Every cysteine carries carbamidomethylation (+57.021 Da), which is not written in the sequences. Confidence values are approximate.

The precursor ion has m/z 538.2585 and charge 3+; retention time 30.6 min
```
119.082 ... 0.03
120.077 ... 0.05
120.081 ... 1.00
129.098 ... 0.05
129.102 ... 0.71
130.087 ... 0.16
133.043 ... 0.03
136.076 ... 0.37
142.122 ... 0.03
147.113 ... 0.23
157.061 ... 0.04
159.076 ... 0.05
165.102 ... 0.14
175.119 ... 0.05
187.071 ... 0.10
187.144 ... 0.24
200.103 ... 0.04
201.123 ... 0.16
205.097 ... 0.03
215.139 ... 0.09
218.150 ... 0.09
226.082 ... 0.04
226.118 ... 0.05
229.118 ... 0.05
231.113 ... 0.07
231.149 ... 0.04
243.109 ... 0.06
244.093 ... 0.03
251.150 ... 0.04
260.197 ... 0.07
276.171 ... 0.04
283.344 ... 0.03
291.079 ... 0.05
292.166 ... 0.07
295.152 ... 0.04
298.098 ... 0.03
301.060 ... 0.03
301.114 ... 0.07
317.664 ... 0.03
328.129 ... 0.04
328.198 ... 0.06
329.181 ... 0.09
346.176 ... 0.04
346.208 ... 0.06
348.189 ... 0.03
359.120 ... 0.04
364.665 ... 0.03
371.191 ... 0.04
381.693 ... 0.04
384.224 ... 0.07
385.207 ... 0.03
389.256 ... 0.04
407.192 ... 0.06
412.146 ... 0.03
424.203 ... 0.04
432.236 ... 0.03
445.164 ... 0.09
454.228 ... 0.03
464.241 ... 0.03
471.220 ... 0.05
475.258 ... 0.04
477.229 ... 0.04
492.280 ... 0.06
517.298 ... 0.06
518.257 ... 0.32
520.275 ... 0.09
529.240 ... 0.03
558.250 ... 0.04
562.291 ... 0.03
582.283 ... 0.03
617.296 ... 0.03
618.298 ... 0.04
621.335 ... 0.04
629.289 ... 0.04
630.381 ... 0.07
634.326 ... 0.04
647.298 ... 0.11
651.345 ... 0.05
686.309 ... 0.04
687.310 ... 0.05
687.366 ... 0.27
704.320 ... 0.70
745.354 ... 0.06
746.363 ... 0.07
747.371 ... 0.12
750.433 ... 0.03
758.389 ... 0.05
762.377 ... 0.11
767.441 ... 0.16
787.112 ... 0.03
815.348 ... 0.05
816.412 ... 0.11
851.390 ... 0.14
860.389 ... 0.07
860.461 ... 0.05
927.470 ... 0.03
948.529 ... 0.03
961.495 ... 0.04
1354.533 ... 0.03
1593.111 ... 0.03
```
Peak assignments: 147.113 [y1 +K]; 218.150 [y2 +A]; 346.208 [y3 +Q]; 518.257 [y5 +GD]; 647.298 [y6 +E]; 704.320 [y7 +G]; 851.390 [y8 +F]; 292.166 [b2 +YK]; 407.192 [b3 +D]; 520.275 [b4 +I]; 317.664 [b5(2+) +N]; 762.377 [b6 +Q]; 381.693 [b6(2+)]; 129.102 [y1-18]; 130.087 [y1-17]; 201.123 [y2-17]; 328.198 [y3-18]; 329.181 [y3-17]; 629.289 [y6-18]; 686.309 [y7-18]; 617.296 [b5-17]; 745.354 [b6-17]; 492.280 [a4]; 159.076 [internal GE-28]; 187.071 [internal GE]; 200.103 [internal QA]; 205.097 [internal FG]; 229.118 [internal DI]; 243.109 [internal NQ]; 244.093 [internal DQ]; 301.114 [internal GDQ]; 359.120 [internal GEGD]; 471.220 [internal DINQ]; 120.081 [F immonium]; 136.076 [Y immonium]
Possible peptides:
  YKDINQFGEGDQAK (99%)
PTMs: none
Formula: C70H105N19O25
Monoisotopic mass: 1611.7529 Da
Error: +0.5 ppm
Explained intensity: 60%
Bonds covered: 11 of 13
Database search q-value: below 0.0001
Source protein: Vigilin (hdlbpa, A0A8C4IMB9)
Organism: Dicentrarchus labrax
Observed mass: 1611.754 Da

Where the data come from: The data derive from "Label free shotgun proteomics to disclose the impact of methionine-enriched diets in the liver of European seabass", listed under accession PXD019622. Organism(s): Dicentrarchus labrax. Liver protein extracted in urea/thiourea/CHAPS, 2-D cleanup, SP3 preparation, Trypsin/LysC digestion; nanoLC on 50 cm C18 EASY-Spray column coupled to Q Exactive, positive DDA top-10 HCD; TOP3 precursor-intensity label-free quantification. Conditions of this sample: material: liver; time: 85 days of feeding. Proteolytic enzyme: trypsin. The measurements were made on Q Exactive.